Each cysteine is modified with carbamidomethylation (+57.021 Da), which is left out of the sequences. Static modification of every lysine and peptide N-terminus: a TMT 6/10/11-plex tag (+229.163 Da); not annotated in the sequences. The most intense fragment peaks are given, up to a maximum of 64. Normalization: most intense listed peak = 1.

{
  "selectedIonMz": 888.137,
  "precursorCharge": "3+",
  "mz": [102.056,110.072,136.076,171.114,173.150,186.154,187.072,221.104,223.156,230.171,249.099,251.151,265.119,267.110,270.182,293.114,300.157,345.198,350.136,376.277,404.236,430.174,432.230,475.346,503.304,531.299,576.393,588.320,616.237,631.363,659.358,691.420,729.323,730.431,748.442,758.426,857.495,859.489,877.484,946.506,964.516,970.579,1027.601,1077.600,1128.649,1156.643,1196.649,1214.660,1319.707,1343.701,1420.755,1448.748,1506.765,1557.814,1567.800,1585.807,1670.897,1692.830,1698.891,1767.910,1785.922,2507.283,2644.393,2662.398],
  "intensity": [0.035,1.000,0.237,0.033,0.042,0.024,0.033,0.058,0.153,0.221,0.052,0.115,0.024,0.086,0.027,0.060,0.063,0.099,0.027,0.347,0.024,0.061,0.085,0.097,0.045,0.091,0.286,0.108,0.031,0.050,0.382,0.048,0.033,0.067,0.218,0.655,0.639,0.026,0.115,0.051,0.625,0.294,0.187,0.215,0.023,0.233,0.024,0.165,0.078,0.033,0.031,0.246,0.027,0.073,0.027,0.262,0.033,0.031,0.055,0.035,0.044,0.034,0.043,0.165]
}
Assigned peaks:
- imm. E, 102.056
- imm. H, 110.072
- imm. Y, 136.076
- internal-AV, 171.114
- internal-GE, 187.072
- internal-HI-CO, 223.156
- intact tag, 230.171
- internal-EH-H2O, 249.099
- internal-HI, 251.151
- internal-EY-CO, 265.119
- internal-EH, 267.110
- internal-AVV, 270.182
- internal-EY, 293.114
- internal-LGE, 300.157
- b1, 345.198
- internal-GEY, 350.136
- y1, 376.277
- a2, 404.236
- internal-YEH, 430.174
- b2, 432.230
- y2, 475.346
- a3, 503.304
- b3, 531.299
- y3, 576.393
- b4, 588.320
- a5, 631.363
- b5, 659.358
- y4, 691.420
- y5-H2O, 730.431
- y5, 748.442
- b6, 758.426
- b7, 857.495
- y6, 877.484
- y7-H2O, 946.506
- y7, 964.516
- b8, 970.579
- b9, 1027.601
- y8, 1077.600
- a10, 1128.649
- b10, 1156.643
- y9-H2O, 1196.649
- y9, 1214.660
- b11, 1319.707
- y10, 1343.701
- a12, 1420.755
- b12, 1448.748
- y11, 1506.765
- a13, 1557.814
- b13-H2O, 1567.800
- b13, 1585.807
- a14, 1670.897
- y13, 1692.830
- b14, 1698.891
- b15-H2O, 1767.910
- b15, 1785.922
- precursor, 2662.398
Call: DSVGAVVLGEYEHISEGDTVK
Confidence: 0.99
Chemical formula: C111[13C]8H190N26[15N]2O40
Share of listed intensity explained: 97%
Backbone bonds with an ion: 20 of 20
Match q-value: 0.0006
Protein match: ATP synthase subunit alpha (atpA, Q0K5M5)
Species: Cupriavidus necator

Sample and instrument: Organism of origin: Cupriavidus necator H16. Enzymatic digestion was performed using trypsin. Instrument of acquisition: Q Exactive. Peaks come from MaxQuant's processed lists, in which most multiply charged fragments are given as 1+.